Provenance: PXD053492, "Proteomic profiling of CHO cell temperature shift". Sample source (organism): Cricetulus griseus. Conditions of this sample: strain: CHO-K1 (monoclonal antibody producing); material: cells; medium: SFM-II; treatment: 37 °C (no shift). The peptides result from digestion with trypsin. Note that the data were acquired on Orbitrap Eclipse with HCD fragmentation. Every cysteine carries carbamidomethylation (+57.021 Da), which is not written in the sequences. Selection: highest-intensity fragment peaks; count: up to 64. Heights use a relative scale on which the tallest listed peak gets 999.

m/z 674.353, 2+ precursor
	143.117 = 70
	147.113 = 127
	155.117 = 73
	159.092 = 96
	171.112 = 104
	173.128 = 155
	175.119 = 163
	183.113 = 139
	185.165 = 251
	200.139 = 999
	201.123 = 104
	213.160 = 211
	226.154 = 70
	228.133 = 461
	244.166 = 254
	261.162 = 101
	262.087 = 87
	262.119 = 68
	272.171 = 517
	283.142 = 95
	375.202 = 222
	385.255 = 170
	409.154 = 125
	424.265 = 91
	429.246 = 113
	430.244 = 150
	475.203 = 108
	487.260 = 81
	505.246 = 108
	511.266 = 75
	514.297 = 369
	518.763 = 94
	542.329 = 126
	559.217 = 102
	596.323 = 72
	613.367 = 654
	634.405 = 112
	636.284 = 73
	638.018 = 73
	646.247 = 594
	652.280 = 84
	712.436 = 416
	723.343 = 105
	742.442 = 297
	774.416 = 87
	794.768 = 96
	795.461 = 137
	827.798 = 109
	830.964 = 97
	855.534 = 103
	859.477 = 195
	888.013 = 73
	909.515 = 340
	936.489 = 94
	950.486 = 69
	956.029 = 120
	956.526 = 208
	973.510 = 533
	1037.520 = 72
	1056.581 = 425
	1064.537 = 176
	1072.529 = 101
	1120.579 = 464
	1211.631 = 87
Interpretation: NLFNM[Oxidation]VVEIPR (prob. 0.99)
Modifications: oxidation on M5
Monoisotopic mass: 1346.7017 Da
Intensity explained: 54%
Backbone bonds with an ion: 9 of 10
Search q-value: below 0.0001
Taxon: Cricetulus griseus
Neutral mass: 1346.691 Da
Residues whose order the peaks leave open: N1-L2
Explained peaks:
a2+ 200.139
y5+ 613.367
y8+ 973.510
y2+ 272.171
y9+ 1120.579
b2+ 228.133
y9-CH4SO+ 1056.581
y6+ 712.436
y4+ 514.297
y8-CH4SO+ 909.515
b3+ 375.202
y7+ 859.477
y3+ 385.255
y1+ 175.119
y7++ 430.244
internal FNM[Oxidation] 409.154
internal NM[Oxidation] 262.087
y8++ 487.260
b5+ 636.284
internal FN 262.119